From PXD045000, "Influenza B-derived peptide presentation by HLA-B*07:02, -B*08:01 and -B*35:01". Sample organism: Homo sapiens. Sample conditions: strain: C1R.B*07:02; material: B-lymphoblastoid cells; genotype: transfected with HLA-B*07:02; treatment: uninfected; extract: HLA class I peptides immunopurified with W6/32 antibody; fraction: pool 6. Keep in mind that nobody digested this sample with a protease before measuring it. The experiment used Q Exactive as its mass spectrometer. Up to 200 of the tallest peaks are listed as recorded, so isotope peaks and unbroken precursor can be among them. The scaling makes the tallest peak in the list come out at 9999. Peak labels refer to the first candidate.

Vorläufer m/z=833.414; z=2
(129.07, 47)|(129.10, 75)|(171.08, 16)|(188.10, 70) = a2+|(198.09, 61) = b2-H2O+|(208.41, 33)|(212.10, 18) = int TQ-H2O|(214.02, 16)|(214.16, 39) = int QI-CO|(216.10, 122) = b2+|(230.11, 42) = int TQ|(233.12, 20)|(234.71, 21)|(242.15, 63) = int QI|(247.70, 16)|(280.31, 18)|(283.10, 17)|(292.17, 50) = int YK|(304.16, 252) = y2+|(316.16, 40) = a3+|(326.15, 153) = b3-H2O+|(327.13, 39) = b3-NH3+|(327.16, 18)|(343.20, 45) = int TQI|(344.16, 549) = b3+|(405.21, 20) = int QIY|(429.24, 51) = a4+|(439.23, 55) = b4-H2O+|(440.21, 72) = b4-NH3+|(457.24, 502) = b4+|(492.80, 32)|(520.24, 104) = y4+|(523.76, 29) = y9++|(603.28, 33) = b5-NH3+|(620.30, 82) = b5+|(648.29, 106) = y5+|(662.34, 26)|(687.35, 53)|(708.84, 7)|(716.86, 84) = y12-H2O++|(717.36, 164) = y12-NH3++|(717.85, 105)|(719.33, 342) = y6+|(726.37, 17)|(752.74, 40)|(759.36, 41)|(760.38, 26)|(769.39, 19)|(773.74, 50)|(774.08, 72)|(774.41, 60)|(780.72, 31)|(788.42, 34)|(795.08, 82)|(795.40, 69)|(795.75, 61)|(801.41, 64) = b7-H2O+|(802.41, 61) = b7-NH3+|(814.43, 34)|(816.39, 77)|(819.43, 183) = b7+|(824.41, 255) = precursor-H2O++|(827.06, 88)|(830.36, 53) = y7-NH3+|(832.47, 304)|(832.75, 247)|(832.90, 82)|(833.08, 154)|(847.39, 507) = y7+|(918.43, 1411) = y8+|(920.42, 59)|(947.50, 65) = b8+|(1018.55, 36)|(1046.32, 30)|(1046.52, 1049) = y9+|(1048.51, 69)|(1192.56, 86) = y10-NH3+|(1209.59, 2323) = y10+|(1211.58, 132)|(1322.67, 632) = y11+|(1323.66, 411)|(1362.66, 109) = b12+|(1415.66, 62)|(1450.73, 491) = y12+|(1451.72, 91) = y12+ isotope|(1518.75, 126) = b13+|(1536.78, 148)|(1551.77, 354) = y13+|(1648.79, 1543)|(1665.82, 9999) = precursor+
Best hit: NTQIYKAQAQTDRE
Match probability: 0.99
Share of listed intensity explained: 82%; Cleavages seen: 12 of 13; Protein: HLA class I histocompatibility antigen, B alpha chain (HLA-B, P01889); Measured neutral mass: 1664.813 Da; Residues the ladder does not order: T11-D12